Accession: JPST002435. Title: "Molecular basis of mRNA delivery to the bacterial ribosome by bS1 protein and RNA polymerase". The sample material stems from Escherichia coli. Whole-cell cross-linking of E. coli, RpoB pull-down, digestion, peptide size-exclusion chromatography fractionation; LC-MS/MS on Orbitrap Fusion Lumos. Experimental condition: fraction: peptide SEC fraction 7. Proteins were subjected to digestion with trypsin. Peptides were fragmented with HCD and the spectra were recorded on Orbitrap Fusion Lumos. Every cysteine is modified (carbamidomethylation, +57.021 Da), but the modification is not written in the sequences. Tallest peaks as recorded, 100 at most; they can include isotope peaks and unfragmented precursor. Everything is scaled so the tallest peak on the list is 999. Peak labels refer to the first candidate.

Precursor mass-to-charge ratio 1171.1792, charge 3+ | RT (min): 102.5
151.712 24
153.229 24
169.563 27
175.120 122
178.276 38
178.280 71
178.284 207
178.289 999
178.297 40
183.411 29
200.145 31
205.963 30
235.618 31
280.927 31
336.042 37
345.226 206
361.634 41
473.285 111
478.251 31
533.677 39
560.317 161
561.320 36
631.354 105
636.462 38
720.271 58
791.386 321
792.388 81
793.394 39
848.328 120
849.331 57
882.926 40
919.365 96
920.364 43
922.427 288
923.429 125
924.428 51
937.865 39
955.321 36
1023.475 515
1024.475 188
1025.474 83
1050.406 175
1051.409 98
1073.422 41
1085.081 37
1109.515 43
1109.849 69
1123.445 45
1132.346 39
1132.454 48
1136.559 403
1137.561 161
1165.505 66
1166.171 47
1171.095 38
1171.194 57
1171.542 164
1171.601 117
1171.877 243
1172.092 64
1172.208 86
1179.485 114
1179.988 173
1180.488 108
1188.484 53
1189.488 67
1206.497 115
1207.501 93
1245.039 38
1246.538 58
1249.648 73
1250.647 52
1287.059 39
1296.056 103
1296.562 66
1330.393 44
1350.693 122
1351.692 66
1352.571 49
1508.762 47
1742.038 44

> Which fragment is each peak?
175.120 is y1; 345.226 is y3; 473.285 is y4; 560.317 is y5; 561.320 is y5 M+1; 631.354 is y6; 720.271 is b6; 791.386 is y7; 792.388 is y7 M+1; 793.394 is y7 M+2; 848.328 is b7; 849.331 is b7 M+1; 919.365 is b8; 920.364 is b8 M+1; 922.427 is y8; 923.429 is y8 M+1; 924.428 is y8 M+2; 1023.475 is y9; 1024.475 is y9 M+1; 1025.474 is y9 M+2; 1050.406 is b9; 1051.409 is b9 M+1; 1136.559 is y10; 1137.561 is y10 M+1; 1165.505 is precursor-NH3+++; 1188.484 is b11-H2O; 1189.488 is b11-H2O M+1; 1206.497 is b11; 1207.501 is b11 M+1; 1249.648 is y11; 1250.647 is y11 M+1; 1350.693 is y12; 1351.692 is y12 M+1; 1508.762 is y14

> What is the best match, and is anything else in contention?
GSMEEWQAMGVMNYEMESATLLTMCASQGLR
Estimated probability: 99%

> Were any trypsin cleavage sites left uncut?
Missed cleavages: none.

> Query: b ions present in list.
b6, b7, b8, b9 and b11.

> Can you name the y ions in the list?
y1, y3, y4, y5, y6, y7, y8, y9, y10, y11, y12 and y14.